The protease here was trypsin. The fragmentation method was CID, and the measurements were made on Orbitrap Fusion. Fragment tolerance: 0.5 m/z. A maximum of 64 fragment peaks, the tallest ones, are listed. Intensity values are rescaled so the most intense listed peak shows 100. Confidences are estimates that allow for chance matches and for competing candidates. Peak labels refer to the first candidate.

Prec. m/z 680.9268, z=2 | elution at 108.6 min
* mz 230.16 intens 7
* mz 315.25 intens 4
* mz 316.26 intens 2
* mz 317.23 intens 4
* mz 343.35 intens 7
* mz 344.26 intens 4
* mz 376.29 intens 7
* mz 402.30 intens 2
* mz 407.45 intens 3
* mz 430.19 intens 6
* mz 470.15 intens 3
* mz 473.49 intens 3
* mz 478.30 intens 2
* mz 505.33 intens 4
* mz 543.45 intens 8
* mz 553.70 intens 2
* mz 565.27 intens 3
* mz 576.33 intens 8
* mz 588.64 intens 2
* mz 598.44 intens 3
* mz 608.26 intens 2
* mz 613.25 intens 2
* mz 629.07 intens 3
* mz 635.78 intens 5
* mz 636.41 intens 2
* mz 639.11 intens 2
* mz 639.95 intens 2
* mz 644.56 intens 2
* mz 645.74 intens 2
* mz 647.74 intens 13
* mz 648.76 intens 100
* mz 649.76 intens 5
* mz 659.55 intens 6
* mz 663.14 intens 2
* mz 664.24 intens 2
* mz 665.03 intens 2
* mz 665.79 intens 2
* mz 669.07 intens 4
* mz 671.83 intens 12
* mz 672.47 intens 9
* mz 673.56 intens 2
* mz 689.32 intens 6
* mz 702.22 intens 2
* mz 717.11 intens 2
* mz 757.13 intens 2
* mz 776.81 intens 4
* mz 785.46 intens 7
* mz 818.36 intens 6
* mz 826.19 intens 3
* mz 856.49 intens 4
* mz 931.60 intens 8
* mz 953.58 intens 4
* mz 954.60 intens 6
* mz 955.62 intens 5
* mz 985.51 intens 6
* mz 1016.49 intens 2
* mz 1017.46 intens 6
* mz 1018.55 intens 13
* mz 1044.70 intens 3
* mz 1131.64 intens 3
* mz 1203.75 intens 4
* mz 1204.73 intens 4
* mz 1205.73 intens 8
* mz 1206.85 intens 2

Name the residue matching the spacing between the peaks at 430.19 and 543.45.
The gap amounts to 113.26; the matching residue is leucine or isoleucine (L/I) at residue mass 113.08.

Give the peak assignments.
376.29: y(1) +K[TMT6plex], 505.33: y(2) +E, 576.33: y(3) +A, 689.32: y(4) +L, 818.36: y(5) +E, 931.60: y(6) +L, 1044.70: y(7) +I, 317.23: b(1) +[TMT6plex]-S, 430.19: b(2) +I, 543.45: b(3) +L, 785.46: b(5) +EL, 856.49: b(6) +A, 985.51: b(7) +E, 402.30: a(2), 671.83: parent-18^2

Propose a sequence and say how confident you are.
[TMT6plex]-SILELAEK[TMT6plex] (confident, 99%)

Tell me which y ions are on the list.
y1, y2, y3, y4, y5, y6 and y7.

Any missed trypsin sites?
No, none.

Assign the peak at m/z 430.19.
What appears at m/z 430.19 is b(2), namely the first 2 residues (SI), charge 1+.

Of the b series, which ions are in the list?
b1, b2, b3, b5, b6 and b7.